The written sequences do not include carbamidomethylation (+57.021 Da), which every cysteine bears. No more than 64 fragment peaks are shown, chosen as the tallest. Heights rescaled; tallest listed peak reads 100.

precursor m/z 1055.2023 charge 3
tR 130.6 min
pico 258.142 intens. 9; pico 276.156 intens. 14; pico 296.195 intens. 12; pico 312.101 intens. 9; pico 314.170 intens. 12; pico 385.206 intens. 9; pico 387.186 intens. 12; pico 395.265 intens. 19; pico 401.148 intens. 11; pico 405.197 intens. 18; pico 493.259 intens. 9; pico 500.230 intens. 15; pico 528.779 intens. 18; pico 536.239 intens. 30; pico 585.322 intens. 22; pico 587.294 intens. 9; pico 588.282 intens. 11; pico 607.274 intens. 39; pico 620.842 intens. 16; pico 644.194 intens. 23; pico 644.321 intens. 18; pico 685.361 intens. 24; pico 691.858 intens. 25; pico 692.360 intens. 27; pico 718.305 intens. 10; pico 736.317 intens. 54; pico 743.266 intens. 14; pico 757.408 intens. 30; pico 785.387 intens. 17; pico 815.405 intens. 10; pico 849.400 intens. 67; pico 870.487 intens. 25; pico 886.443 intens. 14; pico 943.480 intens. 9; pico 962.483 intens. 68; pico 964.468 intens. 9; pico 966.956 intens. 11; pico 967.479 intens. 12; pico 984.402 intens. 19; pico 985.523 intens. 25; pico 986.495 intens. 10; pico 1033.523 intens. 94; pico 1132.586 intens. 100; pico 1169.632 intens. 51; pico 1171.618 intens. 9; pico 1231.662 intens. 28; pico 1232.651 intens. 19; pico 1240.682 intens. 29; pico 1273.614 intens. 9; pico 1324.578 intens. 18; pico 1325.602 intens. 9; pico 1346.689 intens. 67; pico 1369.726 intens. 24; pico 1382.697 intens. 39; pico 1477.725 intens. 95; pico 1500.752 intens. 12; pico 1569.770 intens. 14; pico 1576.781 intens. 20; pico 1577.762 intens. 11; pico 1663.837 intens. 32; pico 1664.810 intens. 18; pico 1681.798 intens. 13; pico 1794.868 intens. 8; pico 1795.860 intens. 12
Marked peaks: 1132.586 y10, 1477.725 y13, 1033.523 y9, 962.483 y8, 1346.689 y12, 849.400 y7, 736.317 y6, 1169.632 b11, 607.274 y5, 1663.837 y15, 536.239 y4, 757.408 b7, 1240.682 b12, 1231.662 y11, 870.487 b8, 985.523 b9, 685.361 b13++, 1369.726 b13, 585.322 b11++, 1576.781 y14, 644.321 b6, 528.779 b10++, 405.197 y3, 785.387 b15-H2O++, 620.842 b12++, 1569.770 b15-H2O, 276.156 y2, 1500.752 b14, 1795.860 y16 13C, 387.186 y3-H2O, 314.170 IAE internal, 966.956 b18++, 718.305 y6-H2O, 385.206 AIAE internal, 493.259 b9++, 258.142 b3, 1794.868 y16
Putative peptide: AVSKEEILDAIAEMSVMDVVALIEAMEEK (99%)
Modifications: none
Theoretical neutral mass: 3162.5750 Da
Mass error: +3.2 ppm
Share of listed intensity explained: 74%
Backbone bonds with an ion: 23 of 28
Protein: Large ribosomal subunit protein bL12 (rplL, A0A9E4P6X4)
Position in protein: 2-30
Neutral mass: 3162.585 Da

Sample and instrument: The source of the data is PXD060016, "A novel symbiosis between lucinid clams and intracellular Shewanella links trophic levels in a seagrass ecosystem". Experimental condition: organism: Loripes orbiculatus with symbionts (Candidatus Thiodiazotropha taylori, Shewanella sp.); material: gill tissue; setting: intertidal seagrass sediment. Protease for the digest: trypsin. MS instrument: Q Exactive HF | fragmentation: HCD.